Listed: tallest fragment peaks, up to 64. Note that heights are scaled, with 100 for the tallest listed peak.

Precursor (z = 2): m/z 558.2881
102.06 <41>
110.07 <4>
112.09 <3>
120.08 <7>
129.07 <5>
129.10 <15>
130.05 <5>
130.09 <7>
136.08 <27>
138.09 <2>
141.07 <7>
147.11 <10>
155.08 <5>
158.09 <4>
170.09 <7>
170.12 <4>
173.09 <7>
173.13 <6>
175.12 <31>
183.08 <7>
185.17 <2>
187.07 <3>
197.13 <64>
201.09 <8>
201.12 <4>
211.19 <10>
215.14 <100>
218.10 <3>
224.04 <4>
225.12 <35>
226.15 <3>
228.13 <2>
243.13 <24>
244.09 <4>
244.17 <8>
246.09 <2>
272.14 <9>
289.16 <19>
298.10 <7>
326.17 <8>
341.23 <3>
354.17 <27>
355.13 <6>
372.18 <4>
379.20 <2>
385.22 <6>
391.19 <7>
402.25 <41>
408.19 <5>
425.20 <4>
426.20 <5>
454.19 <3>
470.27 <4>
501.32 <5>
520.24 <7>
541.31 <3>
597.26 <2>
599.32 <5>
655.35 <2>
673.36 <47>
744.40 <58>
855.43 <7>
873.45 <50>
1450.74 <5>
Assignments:
- 175.12: y1 +R
- 289.16: y2 +N
- 402.25: y3 +I
- 501.32: y4 +V
- 673.36: y6 +DG
- 744.40: y7 +A
- 873.45: y8 +E
- 243.13: b2 +EL
- 372.18: b3 +E
- 158.09: y1-NH3
- 272.14: y2-NH3
- 385.22: y3-NH3
- 541.31: y5-NH3
- 655.35: y6-H2O
- 855.43: y8-H2O
- 225.12: b2-H2O
- 354.17: b3-H2O
- 425.20: b4-H2O
- 597.26: b6-H2O
- 102.06: a1
- 215.14: a2
- 173.09: internal EA-CO
- 183.08: internal EA-H2O
- 187.07: internal AD
- 201.09: internal EA
- 228.13: internal IN
- 244.09: internal ADG
- 112.09: Imm-R-NH3
Assignment: ELEADGVINR (confidence 0.99)
Modified residues: none
Molecular formula: C46H78N14O18
Calculated mass: 1114.5619 Da
Precursor error: -0.2 ppm
Intensity explained: 67%
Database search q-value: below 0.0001
Order taken from the database: E1-L2, D5-G6

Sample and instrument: The sample was obtained from Bacillus subtilis subsp. subtilis str. 168. Sample conditions: strain: 168. Protein digestion was performed with trypsin. Spectrometer: Q Exactive.